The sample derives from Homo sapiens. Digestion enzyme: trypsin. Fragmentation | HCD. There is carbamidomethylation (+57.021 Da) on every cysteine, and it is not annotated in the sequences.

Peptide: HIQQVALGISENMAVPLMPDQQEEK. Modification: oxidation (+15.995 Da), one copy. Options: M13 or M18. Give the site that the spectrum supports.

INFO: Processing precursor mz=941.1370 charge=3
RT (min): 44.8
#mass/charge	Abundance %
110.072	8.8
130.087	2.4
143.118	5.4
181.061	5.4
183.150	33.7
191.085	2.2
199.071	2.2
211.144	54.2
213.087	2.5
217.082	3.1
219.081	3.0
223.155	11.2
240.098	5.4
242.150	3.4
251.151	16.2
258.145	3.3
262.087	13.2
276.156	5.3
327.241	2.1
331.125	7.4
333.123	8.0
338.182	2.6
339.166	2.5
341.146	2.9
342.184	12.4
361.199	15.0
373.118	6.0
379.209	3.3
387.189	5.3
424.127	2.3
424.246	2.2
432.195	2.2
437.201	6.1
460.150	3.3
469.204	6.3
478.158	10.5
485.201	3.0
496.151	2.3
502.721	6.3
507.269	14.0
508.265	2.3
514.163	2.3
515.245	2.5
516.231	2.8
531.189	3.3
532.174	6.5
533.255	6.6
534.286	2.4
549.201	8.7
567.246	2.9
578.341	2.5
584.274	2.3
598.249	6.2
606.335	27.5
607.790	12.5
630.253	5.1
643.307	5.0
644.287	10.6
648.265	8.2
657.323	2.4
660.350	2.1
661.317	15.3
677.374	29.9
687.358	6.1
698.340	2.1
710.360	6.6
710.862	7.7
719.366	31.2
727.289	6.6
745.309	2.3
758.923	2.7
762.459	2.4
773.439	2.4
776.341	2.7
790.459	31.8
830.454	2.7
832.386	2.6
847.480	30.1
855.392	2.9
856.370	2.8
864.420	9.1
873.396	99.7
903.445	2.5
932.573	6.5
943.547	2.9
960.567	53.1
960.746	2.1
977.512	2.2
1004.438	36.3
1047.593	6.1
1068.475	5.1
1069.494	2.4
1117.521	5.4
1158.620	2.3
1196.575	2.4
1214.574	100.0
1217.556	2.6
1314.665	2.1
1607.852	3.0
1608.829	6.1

Fits M13, not M18: b13 2+ at 719.366, y8 at 1004.438 and y10 at 1214.574. It sits on M13: HIQQVALGISENM[+15.9949]AVPLMPDQQEEK.

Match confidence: high, 99%
Annotated peaks: H immonium 110.072, y1-NH3 130.087, int. PL-CO 183.150, int. M[+15.9949]A-CO 191.085, int. SE-H2O 199.071, int. PL 211.144, int. PD 213.087, int. SE 217.082, int. M[+15.9949]A 219.081, a2 223.155, int. IQ 242.150, b2 251.151, y2-H2O 258.145, int. NM[+15.9949] 262.087, y2 276.156, int. SEN 331.125, int. NM[+15.9949]A 333.123, int. PDQ 341.146, int. PLM 342.184, b3-H2O 361.199, b3 379.209, y3-H2O 387.189, b8 2+ 424.246, int. NM[+15.9949]AV 432.195, y7 2+ 437.201, int. PDQQ 469.204, int. SENM[+15.9949] 478.158, y8 2+ 502.721, b4 507.269, y4-H2O 515.245, y4-NH3 516.231, y4 533.255, a5 578.341, int. PDQQE 598.249, b5 606.335, y10 2+ 607.790, y5-H2O 643.307, y5-NH3 644.287, y11 2+ 657.323, b6-NH3 660.350, y5 661.317, b6 677.374, b13-H2O 2+ 710.360, b13-H2O 2+ 13C 710.862, b13 2+ 719.366, int. PDQQEE 727.289, a7 762.459, b7-NH3 773.439, y6 776.341, b7 790.459, b8-NH3 830.454, b8 847.480, y7-H2O 855.392, y7-NH3 856.370, y7 873.396, a9 932.573, b9-NH3 943.547, b9 960.567, y8 1004.438, b10 1047.593, y9 1117.521, b11-H2O 1158.620, y10-H2O 1196.575, y10 1214.574